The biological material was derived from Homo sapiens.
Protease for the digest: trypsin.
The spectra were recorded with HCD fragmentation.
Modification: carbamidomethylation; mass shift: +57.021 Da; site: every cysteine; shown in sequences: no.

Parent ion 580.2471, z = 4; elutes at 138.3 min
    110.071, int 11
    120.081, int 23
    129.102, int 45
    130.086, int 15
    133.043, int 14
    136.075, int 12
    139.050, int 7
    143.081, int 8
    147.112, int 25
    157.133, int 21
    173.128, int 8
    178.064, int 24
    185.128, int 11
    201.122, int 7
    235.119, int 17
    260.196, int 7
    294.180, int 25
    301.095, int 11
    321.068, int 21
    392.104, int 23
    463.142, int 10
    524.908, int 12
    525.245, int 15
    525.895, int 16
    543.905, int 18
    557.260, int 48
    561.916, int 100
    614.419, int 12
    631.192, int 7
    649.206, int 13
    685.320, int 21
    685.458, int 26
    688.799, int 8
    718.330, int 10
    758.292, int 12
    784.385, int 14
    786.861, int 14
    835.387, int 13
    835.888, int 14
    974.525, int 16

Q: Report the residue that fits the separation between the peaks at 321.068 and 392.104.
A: The peaks are 71.036 apart, matching alanine (A) with residue mass 71.037.

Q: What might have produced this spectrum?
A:
* CCAAADPHECYAKVFDEFK (99%)

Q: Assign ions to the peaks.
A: y1 +K (147.112) | y2 +F (294.180) | y5 +FDE (685.320) | y6 +V (784.385) | y11 2+ (718.330) | y12 2+ +H (786.861) | y12 3+ (524.908) | y13 2+ +P (835.387) | y13 3+ (557.260) | b2 +CC (321.068) | b3 +A (392.104) | b4 +A (463.142) | b6 +AD (649.206) | y1-H2O (129.102) | y1-NH3 (130.086) | b6-H2O (631.192) | a1 (133.043) | internal AA (143.081) | internal PH (235.119) | internal PHECYA (758.292) | imm H (110.071) | imm F (120.081) | imm Y (136.075) | y12 3+ isotope (525.245) | y13 2+ isotope (835.888)

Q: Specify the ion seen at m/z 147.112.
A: The peak at m/z 147.112 is y1: the last residue (K), charge 1+.

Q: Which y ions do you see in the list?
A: y1, y2, y5, y6, y11, y12 and y13.

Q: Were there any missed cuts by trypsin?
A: Number missed: 1, directly after K13.

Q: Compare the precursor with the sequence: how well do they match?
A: Referenced to the computed m/z of 580.2473, the error is -0.4 ppm.